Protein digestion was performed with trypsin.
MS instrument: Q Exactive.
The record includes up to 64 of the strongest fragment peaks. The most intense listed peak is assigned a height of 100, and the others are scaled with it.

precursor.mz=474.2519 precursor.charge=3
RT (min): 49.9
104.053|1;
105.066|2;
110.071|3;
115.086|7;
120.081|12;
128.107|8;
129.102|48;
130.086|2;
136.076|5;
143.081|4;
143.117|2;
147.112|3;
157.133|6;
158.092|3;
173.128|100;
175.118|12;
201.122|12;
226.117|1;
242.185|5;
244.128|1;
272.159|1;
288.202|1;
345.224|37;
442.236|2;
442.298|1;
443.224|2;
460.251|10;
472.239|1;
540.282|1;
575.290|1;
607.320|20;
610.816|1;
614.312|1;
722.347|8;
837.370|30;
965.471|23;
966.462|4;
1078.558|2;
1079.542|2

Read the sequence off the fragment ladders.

In neutral form, the 3+ precursor at m/z 474.2519 has a mass of 1419.734 Da.

y-ion ladder, read starting at the C-terminus, from H2O plus a proton (19.018):
y1 175.118: +156.100 = R
y2 288.202: +113.084 = L/I
y3 345.224: +57.022 = G
y4 460.251: +115.027 = perhaps D
y5 607.320: +147.069 = F
y6 722.347: +115.027 = D
y7 837.370: +115.023 = D
y8 965.471: +128.101 = K
y9 1078.558: +113.087 = L/I
Delta (MH+ - last y): 342.18 = a gap that fits R + W (order open)

Take a proton (1.007) as the start and read the b series from the N-terminus:
b2 201.122: +200.115 = a gap that fits L/I + S, or T + V (order open)
b3 272.159: +71.037 = A

Across the two ladders, b 272.159 to the complement of y 1078.558: 71.03 = A

Putting the steps together: {200.115}AALKDDF{115.027}GLR. This is not a full sequence. Leu and Ile weigh the same, so both are written L.

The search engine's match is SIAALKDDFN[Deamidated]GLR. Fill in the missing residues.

- SI: calculated 200.116, observed 200.115
- N[Deamidated]: calculated 115.027, observed 115.027
The whole peptide comes to 1419.736 Da, against 1419.734 measured.

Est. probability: 0.99
Fragment annotation: 115.09 (int. AA-CO), 120.08 (immonium F), 143.08 (int. AA), 158.09 (y1-NH3), 173.13 (a2), 175.12 (y1), 201.12 (b2), 242.19 (int. LK), 244.13 (int. KD), 272.16 (b3), 288.20 (y2), 345.22 (y3), 443.22 (y4-NH3), 460.25 (y4), 472.24 (int. LKDD), 575.29 (y10^2+), 607.32 (y5), 610.82 (y11^2+), 722.35 (y6), 837.37 (y7), 965.47 (y8), 1078.56 (y9)